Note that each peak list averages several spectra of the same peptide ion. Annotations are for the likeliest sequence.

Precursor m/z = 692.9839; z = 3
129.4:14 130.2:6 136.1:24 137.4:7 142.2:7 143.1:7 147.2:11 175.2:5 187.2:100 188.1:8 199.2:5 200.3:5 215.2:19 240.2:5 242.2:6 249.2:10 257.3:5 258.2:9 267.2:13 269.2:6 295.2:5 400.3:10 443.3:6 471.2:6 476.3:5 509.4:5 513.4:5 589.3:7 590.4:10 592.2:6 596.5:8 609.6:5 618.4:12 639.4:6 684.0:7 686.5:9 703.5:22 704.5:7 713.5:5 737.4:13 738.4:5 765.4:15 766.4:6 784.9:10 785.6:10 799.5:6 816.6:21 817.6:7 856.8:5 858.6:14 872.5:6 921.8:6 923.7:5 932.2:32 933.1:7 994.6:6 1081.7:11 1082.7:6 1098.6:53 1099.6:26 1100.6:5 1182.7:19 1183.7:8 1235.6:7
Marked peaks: 147.2 = y(1), 872.5 = y(7), 1098.6 = y(9), 1235.6 = y(10), 618.4 = y(10)++, 684.0 = y(11)++, 858.6 = y(14)++, 932.2 = y(15)++, 215.2 = b(2), 257.3 = y(2)-H2O, 258.2 = y(2)-NH3, 187.2 = a(2), 784.9 = y(13)++ or b(13)++, 1099.6 = y(9) 13C
Possible peptides:
* TIFFSDMHPEFESSFQK: 99%
Elemental formula: C96H133N21O29S
Intensity explained: 43%
Order not fixed by the main ion series: T1-I2, F4-D6, P9-E10, F11-Q16

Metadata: The biological source of the sample is Zea mays. Tandem mass spectra were obtained by HCD. Low-resolution MS/MS; allow 0.5 m/z on fragment masses.